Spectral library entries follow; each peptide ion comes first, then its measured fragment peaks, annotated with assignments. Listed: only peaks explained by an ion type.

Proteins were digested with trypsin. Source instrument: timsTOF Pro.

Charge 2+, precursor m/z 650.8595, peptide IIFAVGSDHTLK
332.195 13% [IFA internal]
359.151 4% [VGSD internal]
361.239 15% [y3]
374.240 20% [b3]
428.730 5% [y8²⁺]
445.274 22% [b4]
464.242 6% [y9²⁺]
480.285 7% [y4-H2O]
498.295 17% [y4]
528.769 11% [y10-H2O²⁺]
537.773 22% [y10²⁺]
594.319 4% [y11²⁺]
700.358 28% [y6]
739.366 17% [y7-H2O]
757.372 100% [y7]
856.436 98% [y8]
909.475 4% [y9-H2O]
927.475 60% [y9]
1056.531 6% [y10-H2O]
1074.544 79% [y10]
1075.549 82% [y10 isotope]
Probability: 0.99